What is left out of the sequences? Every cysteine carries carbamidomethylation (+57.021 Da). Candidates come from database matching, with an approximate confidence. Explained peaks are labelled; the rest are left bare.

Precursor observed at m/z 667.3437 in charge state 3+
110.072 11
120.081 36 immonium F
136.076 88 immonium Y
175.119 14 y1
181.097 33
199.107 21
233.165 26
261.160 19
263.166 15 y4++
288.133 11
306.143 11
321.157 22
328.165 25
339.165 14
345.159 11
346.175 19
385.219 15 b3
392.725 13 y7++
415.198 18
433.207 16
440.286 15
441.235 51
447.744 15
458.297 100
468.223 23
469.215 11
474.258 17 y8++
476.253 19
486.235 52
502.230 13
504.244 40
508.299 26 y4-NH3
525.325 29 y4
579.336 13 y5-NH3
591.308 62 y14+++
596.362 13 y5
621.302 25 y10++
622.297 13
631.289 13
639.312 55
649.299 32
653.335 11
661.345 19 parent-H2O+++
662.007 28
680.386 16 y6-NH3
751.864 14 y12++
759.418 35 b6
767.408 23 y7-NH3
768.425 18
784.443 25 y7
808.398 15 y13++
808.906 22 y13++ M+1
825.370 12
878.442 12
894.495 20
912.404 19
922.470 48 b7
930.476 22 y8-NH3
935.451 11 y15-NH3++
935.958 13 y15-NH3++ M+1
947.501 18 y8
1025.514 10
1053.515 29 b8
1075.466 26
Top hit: IDRLFNYMYSTAPRPR
ID confidence: very strong
PTMs: none | Bond coverage: 10 of 15 | From protein: [Pyruvate dehydrogenase (acetyl-transferring)] kinase isozyme 1, mitochondrial (PDK1, Q15118) | Residues the ladder does not order: I1-D2, F5-N6, S10-T11, P13-P15

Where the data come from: The sample was sourced from Homo sapiens. Proteins were subjected to digestion with trypsin. Fragmentation type: HCD.